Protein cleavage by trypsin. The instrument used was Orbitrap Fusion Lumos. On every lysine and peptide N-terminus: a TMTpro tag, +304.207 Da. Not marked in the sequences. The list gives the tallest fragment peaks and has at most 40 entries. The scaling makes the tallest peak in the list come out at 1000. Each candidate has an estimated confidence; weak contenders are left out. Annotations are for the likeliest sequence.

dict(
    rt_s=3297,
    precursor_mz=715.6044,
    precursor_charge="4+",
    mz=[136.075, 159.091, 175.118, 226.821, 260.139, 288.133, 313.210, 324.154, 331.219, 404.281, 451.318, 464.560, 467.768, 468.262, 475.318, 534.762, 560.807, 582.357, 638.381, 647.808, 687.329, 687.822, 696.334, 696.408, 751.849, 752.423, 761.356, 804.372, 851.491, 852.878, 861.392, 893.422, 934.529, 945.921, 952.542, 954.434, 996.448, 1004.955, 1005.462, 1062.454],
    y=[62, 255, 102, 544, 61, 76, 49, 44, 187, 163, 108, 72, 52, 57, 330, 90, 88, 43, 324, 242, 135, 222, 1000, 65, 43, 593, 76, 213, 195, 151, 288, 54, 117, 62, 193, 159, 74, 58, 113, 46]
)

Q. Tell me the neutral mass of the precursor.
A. 2858.388 Da; that is (m/z − 1.00728) times 4.

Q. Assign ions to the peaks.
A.
m/z 175.118: y_1 +R
m/z 331.219: y_2 +R
m/z 534.762: y_9²⁺
m/z 647.808: y_11²⁺ +PE
m/z 696.334: y_12²⁺ +P
m/z 464.560: y_12³⁺
m/z 804.372: y_14²⁺ +SE
m/z 861.392: y_15²⁺ +N
m/z 954.434: y_16²⁺ +W
m/z 1004.955: y_17²⁺ +T
m/z 404.281: b_1 +V
m/z 475.318: b_2 +A
m/z 638.381: b_3 +Y
m/z 752.423: b_4 +N
m/z 851.491: b_5 +V
m/z 952.542: b_6 +T
m/z 313.210: y_2-H2O
m/z 893.422: y_7-NH3
m/z 687.329: y_12-H2O²⁺
m/z 687.822: y_12-NH3²⁺
m/z 751.849: y_13-H2O²⁺
m/z 852.878: y_15-NH3²⁺
m/z 945.921: y_16-NH3²⁺
m/z 996.448: y_17-NH3²⁺
m/z 934.529: b_6-H2O
m/z 260.139: internal TW-CO
m/z 288.133: internal TW
m/z 324.154: internal EPP
m/z 136.075: immonium Y
m/z 159.091: immonium W
m/z 1005.462: y_17²⁺ iso1

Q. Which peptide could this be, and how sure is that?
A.
#1 VAYNVTWNSEPPESAPEHTDRR, near certain, 99%

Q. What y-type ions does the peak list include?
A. y1, y2, y9, y11, y12, y14, y15, y16 and y17.

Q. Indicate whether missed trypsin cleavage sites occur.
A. n = 1; after R21.

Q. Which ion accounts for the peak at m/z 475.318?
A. The peak at m/z 475.318 comes from b_2, that is, the first 2 residues (VA), charge 1+.